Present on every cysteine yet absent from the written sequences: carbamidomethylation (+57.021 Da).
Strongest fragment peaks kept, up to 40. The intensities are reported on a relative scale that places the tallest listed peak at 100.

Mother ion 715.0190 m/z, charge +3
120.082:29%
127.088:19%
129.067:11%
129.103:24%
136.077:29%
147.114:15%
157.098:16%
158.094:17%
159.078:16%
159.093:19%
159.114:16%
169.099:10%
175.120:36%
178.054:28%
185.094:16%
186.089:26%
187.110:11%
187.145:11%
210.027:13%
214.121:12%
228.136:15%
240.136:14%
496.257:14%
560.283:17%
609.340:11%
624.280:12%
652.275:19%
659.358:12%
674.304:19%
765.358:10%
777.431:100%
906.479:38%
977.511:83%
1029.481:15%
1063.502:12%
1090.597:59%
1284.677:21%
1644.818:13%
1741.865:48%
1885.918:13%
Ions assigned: y1 at 175.120; y4 at 496.257; y5 at 609.340; y7 at 777.431; y8 at 906.479; y9 at 977.511; y10 at 1090.597; y12 at 1284.677; y16 at 1644.818; y17 at 1741.865; y19 at 1885.918; b2 at 159.078; y1-NH3 at 158.094; b3-H2O at 240.136; internal VG-CO at 129.103; internal VG at 157.098; internal SV-CO at 159.114; internal PA at 169.099; internal SP at 185.094; internal SV at 187.110; immonium Y at 136.077
Best hit: ASVGSPSSGEGHLAEPALSAYR, confident, 99%
Modified residues: none | Chemical formula: C91H143N27O33 | Calculated mass: 2142.0342 Da | Precursor error: +0.5 ppm | Share of listed intensity explained: 66% | Bonds covered: 12 of 21 | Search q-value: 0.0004 | From protein: Signal-induced proliferation-associated 1-like protein 3 (SIPA1L3, O60292) | Position in protein: 447-468 | Observed mass: 2142.035 Da | Stretches of unproven order: A1-S2, G4-S5, S7-E10, G11-H12, P16-A17, S19-Y21

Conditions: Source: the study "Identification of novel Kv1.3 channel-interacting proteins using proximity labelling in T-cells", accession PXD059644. The sample originates from Homo sapiens. Experimental condition: strain: Jurkat clone E6-1; material: cells; medium: RPMI-1640 with 10% FBS. Protein digestion was performed with trypsin. These spectra were measured on Q Exactive. Multiply charged fragments may be listed at their singly charged m/z, since the data were charge-deconvoluted.